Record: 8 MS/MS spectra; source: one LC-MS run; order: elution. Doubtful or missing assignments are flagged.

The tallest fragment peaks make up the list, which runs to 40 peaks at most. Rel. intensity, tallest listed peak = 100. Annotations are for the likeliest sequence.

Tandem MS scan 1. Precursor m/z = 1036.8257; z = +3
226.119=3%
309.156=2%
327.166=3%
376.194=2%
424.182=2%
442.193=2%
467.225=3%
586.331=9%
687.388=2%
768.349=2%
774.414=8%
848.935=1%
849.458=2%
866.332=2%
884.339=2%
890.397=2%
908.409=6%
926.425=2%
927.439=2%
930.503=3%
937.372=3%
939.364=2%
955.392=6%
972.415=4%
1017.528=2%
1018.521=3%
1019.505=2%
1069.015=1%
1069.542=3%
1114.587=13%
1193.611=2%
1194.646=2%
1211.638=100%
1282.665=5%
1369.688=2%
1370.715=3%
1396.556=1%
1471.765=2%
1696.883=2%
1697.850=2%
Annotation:
y4	376.194
y6	586.331
y7	687.388
y8	774.414
y10	930.503
y11	1017.528
y12	1114.587
y13	1211.638
y14	1282.665
y15	1369.688
y23(2+)	1069.015
b11	972.415
y13-18	1193.611
b10-17	884.339
b11-17	955.392
b16-17	1396.556
internal PQ	226.119
internal TPQ-18	309.156
internal TPQ	327.166
internal PAN(deam)GT	442.193
What it could be:
1. NNANGSTNGAAPAN(deam)GTPQTSAPPSGVSTPIGSGR: 0.75
2. NNANGSTNGAAPANGTPQ(deam)TSAPPSGVSTPIGSGR: 0.15

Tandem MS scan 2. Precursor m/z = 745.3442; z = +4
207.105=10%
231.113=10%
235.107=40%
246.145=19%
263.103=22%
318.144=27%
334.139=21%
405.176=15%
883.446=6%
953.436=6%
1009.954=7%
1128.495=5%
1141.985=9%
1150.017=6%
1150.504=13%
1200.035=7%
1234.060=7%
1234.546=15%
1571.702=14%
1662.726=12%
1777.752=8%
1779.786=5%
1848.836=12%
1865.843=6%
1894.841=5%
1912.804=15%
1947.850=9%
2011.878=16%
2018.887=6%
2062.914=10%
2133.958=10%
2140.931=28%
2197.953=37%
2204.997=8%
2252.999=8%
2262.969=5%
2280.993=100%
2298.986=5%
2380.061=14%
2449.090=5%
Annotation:
y2	246.145
b2	263.103
b3	334.139
b4	405.176
b15	1571.702
b18	1912.804
b19	2011.878
b20	2140.931
b21	2197.953
b22	2298.986
b17-18	1779.786
b22-18	2280.993
b23-18	2380.061
b24-17(2+)	1234.546
a2	235.107
What it could be:
1. DFAAVDPTHNHASAHPEDVEGTVSFTVQ: 0.90

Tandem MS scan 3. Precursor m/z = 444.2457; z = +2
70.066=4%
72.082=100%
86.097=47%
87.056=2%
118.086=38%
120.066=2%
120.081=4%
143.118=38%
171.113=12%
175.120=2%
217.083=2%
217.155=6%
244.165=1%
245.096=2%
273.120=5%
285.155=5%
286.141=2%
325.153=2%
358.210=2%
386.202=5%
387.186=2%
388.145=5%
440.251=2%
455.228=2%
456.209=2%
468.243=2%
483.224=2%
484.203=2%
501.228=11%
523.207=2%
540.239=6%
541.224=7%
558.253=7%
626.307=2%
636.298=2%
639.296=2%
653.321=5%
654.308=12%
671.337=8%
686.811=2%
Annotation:
y1	118.086
y2	217.155
b2	171.113
b3	286.141
b4	387.186
b6	558.253
b7	671.337
b6-18	540.239
b6-17	541.224
b7-18	653.321
b7-17	654.308
a2	143.118
internal DT	217.083
internal TGN	273.120
internal GNL	285.155
internal TGNL	386.202
internal DTGN	388.145
imm(V)	72.082
imm(L/I)	86.097
imm(N)	87.056
What it could be:
1. GLDTGNLVV: 0.98

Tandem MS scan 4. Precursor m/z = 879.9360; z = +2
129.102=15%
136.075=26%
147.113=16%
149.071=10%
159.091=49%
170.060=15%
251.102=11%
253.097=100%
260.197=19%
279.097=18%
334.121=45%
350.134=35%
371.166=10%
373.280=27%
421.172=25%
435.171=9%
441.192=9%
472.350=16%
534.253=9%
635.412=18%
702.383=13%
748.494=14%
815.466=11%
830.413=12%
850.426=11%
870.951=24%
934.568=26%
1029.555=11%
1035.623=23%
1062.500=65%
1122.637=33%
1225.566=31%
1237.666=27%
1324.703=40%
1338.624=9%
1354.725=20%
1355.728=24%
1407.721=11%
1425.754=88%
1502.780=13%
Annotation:
y1	147.113
y2	260.197
y3	373.280
y4	472.350
y5	635.412
y6	748.494
y8	934.568
y9	1035.623
y10	1122.637
y11	1237.666
y12	1324.703
y13	1425.754
b2	334.121
b3	435.171
y1-18	129.102
y13-18	1407.721
imm(Y)	136.075
imm(W)	159.091
What it could be:
1. WM(ox)TSDSTGEIYVLLK: 0.95
2. W(ox)MTSDSTGEIYVLLK: 0.05

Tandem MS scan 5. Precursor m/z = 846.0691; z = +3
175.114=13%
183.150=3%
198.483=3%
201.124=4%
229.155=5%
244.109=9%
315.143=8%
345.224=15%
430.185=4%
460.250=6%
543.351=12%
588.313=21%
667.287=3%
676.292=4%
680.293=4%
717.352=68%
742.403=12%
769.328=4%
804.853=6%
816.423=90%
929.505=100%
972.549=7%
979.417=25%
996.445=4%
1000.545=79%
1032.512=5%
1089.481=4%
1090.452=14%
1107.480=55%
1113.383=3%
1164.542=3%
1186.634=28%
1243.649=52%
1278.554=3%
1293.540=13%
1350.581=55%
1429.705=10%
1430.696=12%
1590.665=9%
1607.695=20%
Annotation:
y3	345.224
y4	460.250
y5	588.313
y6	717.352
y7	816.423
y8	929.505
y9	1000.545
y10	1186.634
y11	1243.649
y12	1429.705
b6	680.293
b9	979.417
b10	1107.480
b11	1293.540
b12	1350.581
b14	1607.695
b10-18	1089.481
b10-17	1090.452
b12-17(2+)	667.287
b14-17	1590.665
internal WG	244.109
internal QW	315.143
internal WGW	430.185
y12 13C	1430.696
What it could be:
1. N(deam)GIEQHNNAQWGWALVEQDAVR: 0.95

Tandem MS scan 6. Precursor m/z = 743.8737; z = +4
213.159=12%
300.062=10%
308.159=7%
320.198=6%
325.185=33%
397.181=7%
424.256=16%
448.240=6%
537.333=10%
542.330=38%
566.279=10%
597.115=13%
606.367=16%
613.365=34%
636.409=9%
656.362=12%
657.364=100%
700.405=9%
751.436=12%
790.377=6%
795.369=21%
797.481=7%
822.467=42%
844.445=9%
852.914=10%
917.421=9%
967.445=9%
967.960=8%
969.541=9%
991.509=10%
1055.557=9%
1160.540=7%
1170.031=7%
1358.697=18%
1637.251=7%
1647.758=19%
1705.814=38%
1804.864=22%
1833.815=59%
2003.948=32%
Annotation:
y5	542.330
y6	613.365
y8	797.481
y13	1647.758
y14	1833.815
y14(2+)	917.421
y16	2003.948
b3	325.185
b4	424.256
b5	537.333
b6	636.409
b7	751.436
b8	822.467
b9	969.541
y19-17(2+)	1160.540
b3-17	308.159
internal IV	213.159
What it could be:
1. NPIVIVDAFAVWC(gsh)GPC(cam)KAIAPQVAK: 0.85

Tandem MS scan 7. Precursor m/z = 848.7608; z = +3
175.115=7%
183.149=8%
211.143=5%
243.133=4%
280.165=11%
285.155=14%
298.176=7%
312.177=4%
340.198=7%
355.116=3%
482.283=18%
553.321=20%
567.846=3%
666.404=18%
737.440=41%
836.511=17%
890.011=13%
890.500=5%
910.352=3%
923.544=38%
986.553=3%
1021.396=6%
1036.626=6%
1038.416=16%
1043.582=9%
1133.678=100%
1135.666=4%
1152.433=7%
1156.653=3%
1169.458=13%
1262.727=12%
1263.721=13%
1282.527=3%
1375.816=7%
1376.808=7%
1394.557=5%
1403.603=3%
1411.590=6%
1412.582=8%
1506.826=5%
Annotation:
y2	312.177
y4	482.283
y5	553.321
y6	666.404
y7	737.440
y8	836.511
y9	923.544
y10	1036.626
y11	1133.678
y12	1262.727
y13	1375.816
b3	285.155
b8	910.352
b10	1038.416
b11	1169.458
b13	1411.590
b10-17	1021.396
b11-17	1152.433
b13-17	1394.557
internal PL-28	183.149
internal PL	211.143
internal LE	243.133
internal PLS-18	280.165
internal PLS	298.176
y12 13C	1263.721
y13 13C	1376.808
b13 13C	1412.582
What it could be:
1. IGNMSYEN(deam)GAMLEPLSVALAGLHR: 0.90

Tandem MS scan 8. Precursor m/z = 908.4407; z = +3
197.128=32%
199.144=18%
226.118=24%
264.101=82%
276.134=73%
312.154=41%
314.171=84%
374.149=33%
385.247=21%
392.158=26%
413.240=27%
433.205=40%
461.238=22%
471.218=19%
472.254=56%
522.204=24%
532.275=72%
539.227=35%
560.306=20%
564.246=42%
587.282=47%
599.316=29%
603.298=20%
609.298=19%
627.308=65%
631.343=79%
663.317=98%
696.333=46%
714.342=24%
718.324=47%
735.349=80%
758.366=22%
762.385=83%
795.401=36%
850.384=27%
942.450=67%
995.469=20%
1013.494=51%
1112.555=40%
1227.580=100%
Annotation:
y2	264.101
y3	392.158
y4	539.227
y6	735.349
b2	199.144
b3	314.171
b4	413.240
b5	560.306
b6	631.343
b7	762.385
y3-18	374.149
y4-17	522.204
y6-17	718.324
a4	385.247
internal VDP	312.154
internal DVFA	433.205
internal VDVF	461.238
internal PQSGT	471.218
internal PVFQ	472.254
internal PVFQM	603.298
What it could be:
1. VVDVFAMPQSGTGVSVEAVDPVFQMN: 0.90

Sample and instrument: The biological material was derived from Sordaria macrospora. Recorded for this sample: strain: R19027 (wild type); genotype: wild type; genome: PRJNA391581; material: mycelium; time: 7 days; medium: BMM liquid medium; method: trypsin digestion, pH 8. The digest was prepared with trypsin.